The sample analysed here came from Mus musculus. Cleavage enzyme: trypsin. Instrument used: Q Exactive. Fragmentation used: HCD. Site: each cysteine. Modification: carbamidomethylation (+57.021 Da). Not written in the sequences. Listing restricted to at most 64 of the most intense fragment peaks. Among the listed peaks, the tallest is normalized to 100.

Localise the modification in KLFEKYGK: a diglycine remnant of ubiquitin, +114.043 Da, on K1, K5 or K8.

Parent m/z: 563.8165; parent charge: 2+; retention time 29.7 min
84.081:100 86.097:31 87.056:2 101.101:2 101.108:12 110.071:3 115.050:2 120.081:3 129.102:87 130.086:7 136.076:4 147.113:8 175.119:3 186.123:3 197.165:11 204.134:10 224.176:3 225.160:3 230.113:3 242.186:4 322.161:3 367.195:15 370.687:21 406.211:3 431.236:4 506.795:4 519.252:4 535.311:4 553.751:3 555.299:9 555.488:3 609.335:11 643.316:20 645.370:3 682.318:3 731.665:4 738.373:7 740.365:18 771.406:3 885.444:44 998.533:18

The modification is assigned to K5: KLFEK[GG]YGK. There is a fit between y1 at 147.113, y2 at 204.134 and y3 at 367.195 and K5, and none between y1 at 147.113, y2 at 204.134 and y3 at 367.195 and K8. y4 at 609.335, y6 at 885.444 and y7 at 998.533 can be matched with the modification on K5, but not with it on K1.

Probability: 99%
Fragment annotation: K-NH3 immonium at 84.081; L/I immonium at 86.097; a1 at 101.108; F immonium at 120.081; y1-H2O at 129.102; y1-NH3 at 130.086; Y immonium at 136.076; y1 at 147.113; y2-H2O at 186.123; y2 at 204.134; b2-H2O at 224.176; b2-NH3 at 225.160; b2 at 242.186; y3 at 367.195; internal FEK[GG] at 519.252; precursor-NH3^2+ at 555.299; y4 at 609.335; internal FEK[GG]Y at 682.318; y5 at 738.373; y6 at 885.444; y7 at 998.533